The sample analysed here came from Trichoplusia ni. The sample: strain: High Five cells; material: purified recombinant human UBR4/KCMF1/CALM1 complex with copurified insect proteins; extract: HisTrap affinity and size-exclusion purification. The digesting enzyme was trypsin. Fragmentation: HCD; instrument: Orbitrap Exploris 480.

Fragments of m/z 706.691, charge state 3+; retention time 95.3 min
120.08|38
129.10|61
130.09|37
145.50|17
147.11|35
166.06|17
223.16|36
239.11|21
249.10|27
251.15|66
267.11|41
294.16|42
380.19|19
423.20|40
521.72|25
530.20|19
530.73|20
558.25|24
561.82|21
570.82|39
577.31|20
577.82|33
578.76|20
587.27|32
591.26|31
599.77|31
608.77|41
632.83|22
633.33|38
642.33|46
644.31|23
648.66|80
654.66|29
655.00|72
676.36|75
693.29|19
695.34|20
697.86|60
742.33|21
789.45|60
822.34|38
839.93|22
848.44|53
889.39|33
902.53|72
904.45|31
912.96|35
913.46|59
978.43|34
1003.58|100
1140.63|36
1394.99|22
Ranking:
- [Carbamyl]-IHEYSSFAHTLLSQNSLK | 35%
- anything else | 65%
Peak assignments: 147.11 y1 | 676.36 y6 | 789.45 y7 | 902.53 y8 | 1003.58 y9 | 1140.63 y10 | 570.82 y10^2 | 848.44 y15^2 | 912.96 y16^2 | 654.66 y17^3 | 294.16 b2 | 423.20 b3 | 978.43 b8 | 558.25 b9^2 | 608.77 b10^2 | 130.09 y1-NH3 | 561.82 y10-H2O^2 | 839.93 y15-NH3^2 | 904.45 y16-NH3^2 | 889.39 b7-H2O | 599.77 b10-H2O^2 | 129.10 a1 | 239.11 internal-HT | 249.10 internal-HE-H2O | 267.11 internal-HE | 120.08 imm(F) | 913.46 y16^2 13C